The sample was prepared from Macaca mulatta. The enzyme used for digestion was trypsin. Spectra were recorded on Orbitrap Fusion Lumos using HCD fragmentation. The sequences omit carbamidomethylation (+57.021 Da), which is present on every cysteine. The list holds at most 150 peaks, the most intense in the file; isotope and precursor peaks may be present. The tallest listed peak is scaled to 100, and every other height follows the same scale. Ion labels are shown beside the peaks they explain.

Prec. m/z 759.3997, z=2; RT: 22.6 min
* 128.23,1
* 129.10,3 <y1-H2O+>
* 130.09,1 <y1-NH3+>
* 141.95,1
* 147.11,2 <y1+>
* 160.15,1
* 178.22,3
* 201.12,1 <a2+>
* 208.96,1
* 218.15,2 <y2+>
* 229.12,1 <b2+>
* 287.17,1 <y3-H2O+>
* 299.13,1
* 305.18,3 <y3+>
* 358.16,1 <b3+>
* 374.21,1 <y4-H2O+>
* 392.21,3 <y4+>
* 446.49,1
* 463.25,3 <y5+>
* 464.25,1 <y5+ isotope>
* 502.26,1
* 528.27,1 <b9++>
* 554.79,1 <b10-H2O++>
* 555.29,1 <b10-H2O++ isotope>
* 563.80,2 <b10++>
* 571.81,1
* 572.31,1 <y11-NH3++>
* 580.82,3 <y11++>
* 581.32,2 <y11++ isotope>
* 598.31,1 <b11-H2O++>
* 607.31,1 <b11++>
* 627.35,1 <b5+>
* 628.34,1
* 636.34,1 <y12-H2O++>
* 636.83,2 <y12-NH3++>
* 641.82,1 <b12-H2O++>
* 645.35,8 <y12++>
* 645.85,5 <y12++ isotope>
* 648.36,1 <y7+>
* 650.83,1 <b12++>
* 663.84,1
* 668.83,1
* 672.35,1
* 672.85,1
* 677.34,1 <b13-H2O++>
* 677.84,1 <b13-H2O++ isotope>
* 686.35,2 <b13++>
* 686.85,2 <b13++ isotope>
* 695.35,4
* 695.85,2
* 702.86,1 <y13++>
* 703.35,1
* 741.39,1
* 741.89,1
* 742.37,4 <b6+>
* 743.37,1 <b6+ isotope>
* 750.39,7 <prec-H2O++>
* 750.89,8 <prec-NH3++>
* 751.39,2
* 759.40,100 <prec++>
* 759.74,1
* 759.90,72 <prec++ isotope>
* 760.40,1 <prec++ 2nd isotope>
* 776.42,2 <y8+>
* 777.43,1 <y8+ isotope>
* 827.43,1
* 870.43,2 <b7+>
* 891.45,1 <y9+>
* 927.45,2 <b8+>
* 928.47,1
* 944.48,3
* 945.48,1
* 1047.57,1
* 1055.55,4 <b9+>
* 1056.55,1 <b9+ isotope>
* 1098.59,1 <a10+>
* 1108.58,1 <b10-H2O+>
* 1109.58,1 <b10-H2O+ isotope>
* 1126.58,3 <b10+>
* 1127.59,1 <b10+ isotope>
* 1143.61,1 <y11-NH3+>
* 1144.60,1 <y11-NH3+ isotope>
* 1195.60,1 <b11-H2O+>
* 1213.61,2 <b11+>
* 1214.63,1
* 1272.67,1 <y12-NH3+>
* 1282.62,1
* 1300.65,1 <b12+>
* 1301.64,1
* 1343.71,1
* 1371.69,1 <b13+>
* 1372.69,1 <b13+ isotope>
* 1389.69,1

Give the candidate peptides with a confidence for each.
LDELRDQGKASSAK
Confidence in the match: 99%

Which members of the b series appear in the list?
b2, b3, b5, b6, b7, b8, b9, b10, b11, b12 and b13.